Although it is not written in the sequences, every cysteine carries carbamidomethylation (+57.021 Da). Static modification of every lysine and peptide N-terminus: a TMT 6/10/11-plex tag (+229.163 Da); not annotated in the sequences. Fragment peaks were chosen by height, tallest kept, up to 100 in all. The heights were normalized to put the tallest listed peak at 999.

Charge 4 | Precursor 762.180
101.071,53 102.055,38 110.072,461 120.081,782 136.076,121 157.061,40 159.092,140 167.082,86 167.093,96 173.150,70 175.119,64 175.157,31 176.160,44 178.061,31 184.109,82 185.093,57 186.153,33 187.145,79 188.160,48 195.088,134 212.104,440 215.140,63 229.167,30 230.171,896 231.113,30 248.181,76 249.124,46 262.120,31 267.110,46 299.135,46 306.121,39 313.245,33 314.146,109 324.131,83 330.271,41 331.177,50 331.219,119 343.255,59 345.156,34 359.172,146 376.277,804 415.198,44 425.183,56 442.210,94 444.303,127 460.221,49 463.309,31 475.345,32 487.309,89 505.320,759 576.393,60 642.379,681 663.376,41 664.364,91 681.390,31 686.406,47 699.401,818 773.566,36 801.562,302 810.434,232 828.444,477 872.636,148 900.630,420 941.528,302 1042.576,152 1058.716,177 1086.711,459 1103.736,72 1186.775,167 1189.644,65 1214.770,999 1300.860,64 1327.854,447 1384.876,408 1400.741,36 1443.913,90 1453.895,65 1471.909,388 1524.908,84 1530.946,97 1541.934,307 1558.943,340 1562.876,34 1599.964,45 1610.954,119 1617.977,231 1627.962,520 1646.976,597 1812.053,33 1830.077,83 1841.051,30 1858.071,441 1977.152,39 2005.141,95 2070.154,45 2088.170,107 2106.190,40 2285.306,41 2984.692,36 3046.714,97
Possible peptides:
  TIKVWQLGSSSPNFTLEGHEK (0.99)
Modified residues: only the fixed ones | Molecular formula: C130[13C]12H224N31[15N]3O39 | Theoretical neutral mass: 3044.6904 Da | Share of listed intensity explained: 78% | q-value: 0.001 | Protein: Coatomer subunit beta' (COPB2, P35606) | Residues: 166-186
Identified fragments:
376.277 y1 +K
505.320 y2 +E
642.379 y3 +H
699.401 y4 +G
828.444 y5 +E
941.528 y6 +L
1042.576 y7 +T
1189.644 y8 +F
1400.741 y10 +PN
331.219 b1 +T
444.303 b2 +I
801.562 b3 +K
900.630 b4 +V
1086.711 b5 +W
1214.770 b6 +Q
1327.854 b7 +L
1384.876 b8 +G
1471.909 b9 +S
1558.943 b10 +S
487.309 y2-H2O
681.390 y4-H2O
810.434 y5-H2O
1453.895 b9-H2O
1627.962 b11-H2O
2088.170 b15-NH3
773.566 a3
872.636 a4
1058.716 a5
1186.775 a6
1443.913 a9
1530.946 a10
167.082 SP-H2O internal
167.093 GH-CO internal
184.109 PN-CO internal
185.093 SP internal
187.145 TL-CO internal
195.088 GH internal
212.104 PN internal
215.140 TL internal
231.113 FT-H2O internal
249.124 FT internal
262.120 NF internal
267.110 HE internal
299.135 SPN internal
306.121 EGH-H2O internal
324.131 EGH internal
359.172 PNF internal
460.221 PNFT internal
101.071 immonium Q
102.055 immonium E
110.072 immonium H
120.081 immonium F
159.092 immonium W
230.171 tag ion

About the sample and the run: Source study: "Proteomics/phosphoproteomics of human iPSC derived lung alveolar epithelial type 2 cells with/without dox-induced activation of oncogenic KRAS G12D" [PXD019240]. The sample was obtained from Homo sapiens. Sample conditions: strain: iPSC line with NKX2-1 GFP and SFTPC tdTomato reporters; material: iPSC-derived alveolar epithelial type 2 cells; genotype: doxycycline-inducible KRAS G12D in AAVS1; extract: whole proteome; tmt mix: doxycycline vs vehicle. Proteolytic enzyme: trypsin. Run on Q Exactive HF-X. Processing: isotope clusters collapsed and converted to charge 1; other peaks left as measured.